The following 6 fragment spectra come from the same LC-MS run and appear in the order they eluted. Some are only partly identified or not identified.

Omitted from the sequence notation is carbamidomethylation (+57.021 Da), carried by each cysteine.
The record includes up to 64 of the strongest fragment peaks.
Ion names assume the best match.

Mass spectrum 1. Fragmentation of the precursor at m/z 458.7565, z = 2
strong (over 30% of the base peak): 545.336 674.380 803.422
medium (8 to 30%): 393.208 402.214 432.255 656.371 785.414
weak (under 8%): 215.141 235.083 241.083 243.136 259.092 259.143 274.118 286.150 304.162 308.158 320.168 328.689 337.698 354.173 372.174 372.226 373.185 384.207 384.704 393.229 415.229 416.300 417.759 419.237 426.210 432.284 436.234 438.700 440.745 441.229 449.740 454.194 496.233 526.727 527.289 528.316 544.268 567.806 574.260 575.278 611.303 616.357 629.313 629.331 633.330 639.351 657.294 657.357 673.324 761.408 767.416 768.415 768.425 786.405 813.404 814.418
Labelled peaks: {"432.255": "y3 +REK", "545.336": "y4 +I", "674.380": "y5 +E", "337.698": "y5^2", "803.422": "y6 +E", "402.214": "y6^2", "243.136": "b2 +IE", "372.174": "b3 +E", "415.229": "y3-NH3", "528.316": "y4-NH3", "656.371": "y5-H2O", "657.357": "y5-NH3", "328.689": "y5-H2O^2", "785.414": "y6-H2O", "786.405": "y6-NH3", "393.208": "y6-H2O^2", "215.141": "a2", "259.092": "internal EE", "286.150": "internal RE"}
Peptide: IEEIREK - 75%

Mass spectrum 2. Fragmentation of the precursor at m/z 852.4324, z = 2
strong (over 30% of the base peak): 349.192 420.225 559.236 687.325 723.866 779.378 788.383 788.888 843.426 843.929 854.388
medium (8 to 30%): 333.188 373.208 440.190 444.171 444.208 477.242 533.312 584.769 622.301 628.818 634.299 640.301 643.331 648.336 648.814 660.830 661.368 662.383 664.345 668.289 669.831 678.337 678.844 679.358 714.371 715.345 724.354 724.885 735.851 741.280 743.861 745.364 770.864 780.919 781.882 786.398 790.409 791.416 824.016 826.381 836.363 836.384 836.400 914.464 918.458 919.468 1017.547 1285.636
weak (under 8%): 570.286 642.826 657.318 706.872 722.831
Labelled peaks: {"349.192": "y3 +MAK", "420.225": "y4 +A", "533.312": "y5 +I", "661.368": "y6 +Q", "790.409": "y7 +E", "918.458": "y8 +Q", "1017.547": "y9 +V", "723.866": "y13^2", "788.383": "y14^2 +E", "444.208": "b4", "559.236": "b5 +D", "687.325": "b6 +K", "786.398": "b7 +V", "914.464": "b8 +Q", "642.826": "b11^2 +EQI", "678.337": "b12^2 +A", "743.861": "b13^2 +M", "779.378": "b14^2 +A", "715.345": "y13-NH3^2", "669.831": "b12-NH3^2", "770.864": "b14-NH3^2", "843.426": "precursor-H2O^2", "843.929": "precursor-NH3^2", "643.331": "b11^2 iso1", "678.844": "b12^2 iso1", "788.888": "y14^2 iso1"}
Peptide: KEGEDKVQEQIAMAK - 99%
Modifications: none
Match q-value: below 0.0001
Stretches of unproven order: G3-E4

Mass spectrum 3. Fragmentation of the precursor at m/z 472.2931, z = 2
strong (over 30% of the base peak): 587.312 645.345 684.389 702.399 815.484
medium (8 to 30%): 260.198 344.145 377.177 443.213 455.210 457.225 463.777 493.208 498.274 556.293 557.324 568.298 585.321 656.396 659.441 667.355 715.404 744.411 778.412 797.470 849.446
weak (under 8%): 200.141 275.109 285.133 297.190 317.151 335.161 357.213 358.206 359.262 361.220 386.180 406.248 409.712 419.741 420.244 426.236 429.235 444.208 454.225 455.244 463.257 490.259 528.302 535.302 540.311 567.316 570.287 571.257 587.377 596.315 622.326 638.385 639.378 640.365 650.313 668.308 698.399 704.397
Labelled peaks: {"260.198": "y2 +IK", "359.262": "y3 +V", "587.377": "y5 +DI", "702.399": "y6 +D", "815.484": "y7 +L", "357.213": "b3 +KLD", "585.321": "b5 +DI", "684.389": "b6 +V", "797.470": "b7 +I", "454.225": "b4-H2O", "455.210": "b4-NH3", "567.316": "b5-H2O", "568.298": "b5-NH3", "667.355": "b6-NH3", "557.324": "a5", "656.396": "a6", "463.777": "precursor-NH3^2", "344.145": "internal LDD", "443.213": "internal DDIV", "457.225": "internal LDDI"}
Peptide: KLDDIVIK - 85%
Modifications: none
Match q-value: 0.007
Stretches of unproven order: D4-I5

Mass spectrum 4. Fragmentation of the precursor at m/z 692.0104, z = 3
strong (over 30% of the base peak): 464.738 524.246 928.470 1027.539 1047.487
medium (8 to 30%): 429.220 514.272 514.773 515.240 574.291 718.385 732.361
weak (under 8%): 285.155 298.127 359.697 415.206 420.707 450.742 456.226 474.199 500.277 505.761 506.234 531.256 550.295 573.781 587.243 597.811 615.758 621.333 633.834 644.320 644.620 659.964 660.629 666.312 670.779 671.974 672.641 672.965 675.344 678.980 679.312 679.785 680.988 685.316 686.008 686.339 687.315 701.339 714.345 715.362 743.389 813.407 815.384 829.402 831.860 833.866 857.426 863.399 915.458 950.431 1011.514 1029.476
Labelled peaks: {"574.291": "y6", "675.344": "y7 +T", "732.361": "y8 +G", "863.399": "y9 +M", "950.431": "y10 +S", "1047.487": "y11 +P", "524.246": "y11^2", "573.781": "y12^2 +V", "644.320": "b6", "743.389": "b7 +V", "857.426": "b8 +N", "429.220": "b8^2", "928.470": "b9 +A", "464.738": "b9^2", "1027.539": "b10 +V", "514.272": "b10^2", "714.345": "y8-H2O", "1029.476": "y11-H2O", "515.240": "y11-H2O^2", "420.707": "b8-NH3^2", "456.226": "b9-NH3^2", "505.761": "b10-NH3^2", "686.008": "precursor-H2O^3", "686.339": "precursor-NH3^3", "285.155": "internal AVN", "474.199": "internal PSMGT", "514.773": "b10^2 iso1"}
Peptide: ITKDDAVNAVPSMGTPTGGSR - 99%
Modifications: none
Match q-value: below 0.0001
Stretches of unproven order: I1-A6, P16-R21

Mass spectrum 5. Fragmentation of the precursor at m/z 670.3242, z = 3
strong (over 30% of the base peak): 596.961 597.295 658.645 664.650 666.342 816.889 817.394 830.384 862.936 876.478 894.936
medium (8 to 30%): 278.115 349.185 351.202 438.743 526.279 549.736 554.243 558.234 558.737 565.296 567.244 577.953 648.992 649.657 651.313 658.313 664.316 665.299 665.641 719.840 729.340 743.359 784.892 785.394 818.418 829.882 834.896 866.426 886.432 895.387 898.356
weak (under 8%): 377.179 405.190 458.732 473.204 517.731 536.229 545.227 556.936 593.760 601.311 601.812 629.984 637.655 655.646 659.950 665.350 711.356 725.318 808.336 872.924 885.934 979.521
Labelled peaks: {"351.202": "y3 +FGK", "565.296": "y5 +VD", "666.342": "y6 +T", "876.478": "y8 +PI", "438.743": "y8^2", "601.311": "y11^2 +HST", "743.359": "y13^2 +M[+15.9949]H", "816.889": "y14^2 +F", "866.426": "y15^2 +V", "577.953": "y15^3", "894.936": "y16^2 +G", "596.961": "y16^3", "651.313": "y17^3 +Y", "278.115": "b3 +GYG", "377.179": "b4 +V", "808.336": "b7 +FM[+15.9949]H", "473.204": "b8^2 +H", "567.244": "b10^2 +ST", "829.882": "b15^2", "711.356": "y13-CH4SO^2", "784.892": "y14-CH4SO^2", "862.936": "y16-CH4SO^2", "885.934": "y16-H2O^2", "886.432": "y16-NH3^2", "558.234": "b10-H2O^2", "349.185": "a4", "648.992": "precursor-CH4SO^3", "664.316": "precursor-H2O^3", "664.650": "precursor-NH3^3", "597.295": "y16^3 iso1", "601.812": "y11^2 iso1", "785.394": "y14-CH4SO^2 iso1", "817.394": "y14^2 iso1", "830.384": "b15^2 iso1"}
Peptide: GYGVFM[+15.9949]HHSTPITVDFGK - 99%
Modifications: oxidation on M6
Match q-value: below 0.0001
Stretches of unproven order: M6-H7, S9-T10, P11-I12, V14-D15, F16-K18

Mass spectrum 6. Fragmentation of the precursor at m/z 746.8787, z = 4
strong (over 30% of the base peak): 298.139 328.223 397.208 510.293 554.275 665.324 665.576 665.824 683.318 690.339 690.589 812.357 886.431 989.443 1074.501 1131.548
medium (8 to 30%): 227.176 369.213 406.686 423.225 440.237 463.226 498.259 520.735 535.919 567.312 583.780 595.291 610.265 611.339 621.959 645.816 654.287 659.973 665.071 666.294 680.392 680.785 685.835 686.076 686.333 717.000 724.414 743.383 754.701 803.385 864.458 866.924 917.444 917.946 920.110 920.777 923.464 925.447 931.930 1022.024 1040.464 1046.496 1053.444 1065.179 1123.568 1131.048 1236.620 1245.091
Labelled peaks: no assignments
Peptide: unidentified

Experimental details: The sample was prepared from Flavobacterium sp. F52. The sample: strain: DSM2064 (UW101); material: whole cells; medium: minimal A medium with xyloglucan. The proteins underwent trypsin digestion. Measured on Orbitrap Fusion.